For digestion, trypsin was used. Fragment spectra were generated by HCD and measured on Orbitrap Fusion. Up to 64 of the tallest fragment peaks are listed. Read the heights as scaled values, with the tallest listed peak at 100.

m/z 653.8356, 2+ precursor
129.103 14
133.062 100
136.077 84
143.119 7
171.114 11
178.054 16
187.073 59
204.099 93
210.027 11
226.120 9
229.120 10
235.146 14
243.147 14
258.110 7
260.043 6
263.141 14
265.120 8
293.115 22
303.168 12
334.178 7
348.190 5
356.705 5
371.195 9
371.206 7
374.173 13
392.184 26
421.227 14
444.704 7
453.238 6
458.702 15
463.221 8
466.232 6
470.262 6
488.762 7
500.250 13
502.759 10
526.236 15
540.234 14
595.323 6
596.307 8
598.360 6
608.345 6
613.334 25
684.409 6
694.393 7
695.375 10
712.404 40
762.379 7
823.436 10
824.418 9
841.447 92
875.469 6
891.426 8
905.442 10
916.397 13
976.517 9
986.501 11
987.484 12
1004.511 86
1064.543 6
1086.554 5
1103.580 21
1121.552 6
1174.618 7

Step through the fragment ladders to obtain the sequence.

Precursor m/z 653.8356 at 2+ works out to 1305.657 Da neutral mass.

y series (read from the C-terminus; start 19.018, water plus a proton):
y1 133.062: +114.044 = N
y2 204.099: +71.037 = A
y3 303.168: +99.069 = V
y4 466.232: +163.064 = Y
From: last y ion; to: whole peptide (MH+); difference: 840.43 = a gap (residues unknown)

Take a proton (1.007) as the start and read the b series from the N-terminus:
b2 243.147: +242.140 = a gap (could be E + L/I, or K + N, in either order)
b3 371.206: +128.059 = Q
b4 500.250: +129.044 = E
b5 613.334: +113.084 = L/I
b6 712.404: +99.070 = V
b7 841.447: +129.043 = E
b8 1004.511: +163.064 = Y
b9 1103.580: +99.069 = V
b10 1174.618: +71.038 = A
From: last b ion; to: whole peptide (MH+ - H2O); difference: 114.04 = N

So far the sequence reads <gap 242.140>QELVEYVAN, with masses in place of the unread parts. Read L as L or I.

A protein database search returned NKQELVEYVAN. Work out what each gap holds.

242.140: NK, 242.138 by calculation
The whole peptide comes to 1305.656 Da, against 1305.657 measured.

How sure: 99%
Peaks accounted for: 133.062 = y1; 136.077 = Y immonium; 143.119 = internal VA-CO; 171.114 = internal VA; 187.073 = y2-NH3; 204.099 = y2; 226.120 = b2-NH3; 229.120 = internal VE; 235.146 = internal YV-CO; 243.147 = b2; 258.110 = internal QE; 263.141 = internal YV; 265.120 = internal EY-CO; 293.115 = internal EY; 303.168 = y3; 334.178 = internal YVA; 348.190 = b6-NH3++; 356.705 = b6++; 371.195 = internal QEL; 371.206 = b3; 374.173 = internal VEY-H2O; 392.184 = internal VEY; 421.227 = b7++; 463.221 = internal EYVA; 466.232 = y4; 470.262 = internal QELV; 500.250 = b4; 502.759 = b8++; 595.323 = b5-H2O; 596.307 = b5-NH3; 613.334 = b5; 684.409 = a6; 694.393 = b6-H2O; 695.375 = b6-NH3; 712.404 = b6; 823.436 = b7-H2O; 824.418 = b7-NH3; 841.447 = b7; 976.517 = a8; 986.501 = b8-H2O; 987.484 = b8-NH3; 1004.511 = b8; 1086.554 = b9-NH3; 1103.580 = b9; 1174.618 = b10